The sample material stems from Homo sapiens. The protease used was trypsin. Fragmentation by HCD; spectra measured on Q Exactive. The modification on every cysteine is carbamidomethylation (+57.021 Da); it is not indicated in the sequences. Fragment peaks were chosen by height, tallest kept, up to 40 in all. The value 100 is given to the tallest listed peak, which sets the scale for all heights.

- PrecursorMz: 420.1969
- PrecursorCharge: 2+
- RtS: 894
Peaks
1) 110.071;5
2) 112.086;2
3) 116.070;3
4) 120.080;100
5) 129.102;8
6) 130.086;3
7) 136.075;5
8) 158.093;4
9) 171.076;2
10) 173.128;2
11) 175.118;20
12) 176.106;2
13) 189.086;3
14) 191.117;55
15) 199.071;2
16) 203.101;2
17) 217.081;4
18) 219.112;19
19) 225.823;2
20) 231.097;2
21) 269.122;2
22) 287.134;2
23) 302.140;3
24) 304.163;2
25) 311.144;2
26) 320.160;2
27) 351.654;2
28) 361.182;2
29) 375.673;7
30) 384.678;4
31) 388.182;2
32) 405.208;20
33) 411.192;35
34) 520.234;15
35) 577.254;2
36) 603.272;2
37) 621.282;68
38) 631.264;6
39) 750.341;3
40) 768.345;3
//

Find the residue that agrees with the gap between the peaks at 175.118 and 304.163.
The gap comes to 129.045. The residue that fits is glutamate (E), residue mass 129.043.

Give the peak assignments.
y(1) +R: 175.118
y(2) +E: 304.163
y(3) +T: 405.208
y(4) +D: 520.234
y(5) +T: 621.282
y(5)²⁺: 311.144
y(6) +F: 768.345
y(6)²⁺: 384.678
b(2) +AF: 219.112
b(3) +T: 320.160
y(1)-NH3: 158.093
y(2)-NH3: 287.134
y(3)-NH3: 388.182
y(5)-H2O: 603.272
y(5)-H2O²⁺: 302.140
y(6)-H2O: 750.341
y(6)-H2O²⁺: 375.673
a(2): 191.117
precursor-H2O²⁺: 411.192
internal TD-CO: 189.086
internal TD-H2O: 199.071
internal TE-CO: 203.101
internal TD: 217.081
internal TE: 231.097
immonium R-NH3: 112.086
immonium F: 120.080

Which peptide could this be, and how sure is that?
AFTDTER
How sure: 0.99

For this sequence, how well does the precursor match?
Calculation gives m/z 420.1983, hence an error of -3.4 ppm.

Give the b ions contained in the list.
b2 and b3.

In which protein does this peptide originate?
Heat shock-related 70 kDa protein 2 (HSPA2, P54652), residues 44 to 50; number of other genes with the same peptide: 5.